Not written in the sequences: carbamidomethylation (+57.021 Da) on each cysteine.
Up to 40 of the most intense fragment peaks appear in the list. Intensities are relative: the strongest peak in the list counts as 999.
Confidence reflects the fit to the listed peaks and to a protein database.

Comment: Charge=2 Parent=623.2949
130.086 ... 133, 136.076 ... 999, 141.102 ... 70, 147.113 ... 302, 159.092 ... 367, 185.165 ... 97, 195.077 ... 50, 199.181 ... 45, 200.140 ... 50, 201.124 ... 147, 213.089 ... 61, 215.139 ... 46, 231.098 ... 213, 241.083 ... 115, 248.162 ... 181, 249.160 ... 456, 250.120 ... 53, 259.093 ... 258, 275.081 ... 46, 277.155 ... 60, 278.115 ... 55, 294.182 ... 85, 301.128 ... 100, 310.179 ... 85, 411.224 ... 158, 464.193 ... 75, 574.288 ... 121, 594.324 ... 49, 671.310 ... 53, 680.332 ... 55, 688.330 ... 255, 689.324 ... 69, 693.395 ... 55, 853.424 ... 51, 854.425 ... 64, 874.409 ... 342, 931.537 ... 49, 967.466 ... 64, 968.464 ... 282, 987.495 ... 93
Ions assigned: 147.113 (y1 +K), 248.162 (y2 +T), 411.224 (y3 +Y), 574.288 (y4 +Y), 688.330 (y5 +N), 874.409 (y6 +W), 987.495 (y7 +I), 259.093 (b2 +EE), 130.086 (y1-NH3), 671.310 (y5-NH3), 241.083 (b2-H2O), 231.098 (a2), 250.120 (int. NY-CO), 278.115 (int. NY), 301.128 (int. WN), 464.193 (int. WNY), 136.076 (immonium Y), 159.092 (immonium W)
Putative peptide: EEIWNYYTK (near certain, 99%)
PTMs: none | Calculated mass: 1244.5714 Da | Precursor error: +3.1 ppm | Matched intensity: 66% | Bond coverage: 7 of 8 | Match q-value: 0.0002 | Measured neutral mass: 1244.575 Da | Order not fixed by the main ion series: none
Probable co-eluting peptide: YLNCVNSVFK (2+), giving 277.155 (b2), 294.182 (y2), 594.324 (y5), 693.395 (y6), 853.424 (y7), 967.466 (y8)

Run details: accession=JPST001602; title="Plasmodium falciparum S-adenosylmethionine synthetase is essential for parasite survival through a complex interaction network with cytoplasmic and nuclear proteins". Proteolysis: trypsin. Fragmentation method: HCD.